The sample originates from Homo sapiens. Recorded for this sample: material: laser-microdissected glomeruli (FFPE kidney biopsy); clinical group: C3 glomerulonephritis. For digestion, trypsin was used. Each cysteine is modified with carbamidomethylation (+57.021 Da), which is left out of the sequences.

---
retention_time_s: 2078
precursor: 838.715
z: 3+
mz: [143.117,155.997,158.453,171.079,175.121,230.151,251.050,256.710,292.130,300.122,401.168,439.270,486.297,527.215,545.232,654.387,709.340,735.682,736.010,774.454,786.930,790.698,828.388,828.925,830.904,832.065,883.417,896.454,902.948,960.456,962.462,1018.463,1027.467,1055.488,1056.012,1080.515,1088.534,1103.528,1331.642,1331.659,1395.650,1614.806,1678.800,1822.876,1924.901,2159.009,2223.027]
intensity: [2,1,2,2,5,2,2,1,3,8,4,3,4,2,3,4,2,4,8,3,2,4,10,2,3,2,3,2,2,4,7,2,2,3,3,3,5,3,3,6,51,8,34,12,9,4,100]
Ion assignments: y1 +R at 175.121, y9 at 960.456, y10 +Q at 1088.534, y13 +P[Oxidation]GH at 1395.650, y16 +P[Oxidation]GI at 1678.800, y17++ +S at 883.417, y18 +G at 1822.876, y19++ +T at 962.462, y21++ +GE at 1055.488, y22 +P[Oxidation] at 2223.027, y23+++ +F at 790.698, b3 +SGF at 292.130, y13-CH4SO at 1331.659, y16-CH4SO at 1614.806, y16-H2O++ at 830.904, y20-NH3++ at 1018.463, y22-CH4SO at 2159.009, internal P[Oxidation]G at 171.079, internal P[Oxidation]GE at 300.122, internal P[Oxidation]GET at 401.168
Peptide call: SGFP[Oxidation]GETGSP[Oxidation]GIP[Oxidation]GHQGEM[Oxidation]GPLGQR
Est. probability: 35%
Lower-ranked matches: SGFP[Oxidation]GETGSP[Oxidation]GIP[Oxidation]GHQGEMGP[Oxidation]LGQR 5%
Neutral mass: 2513.123 Da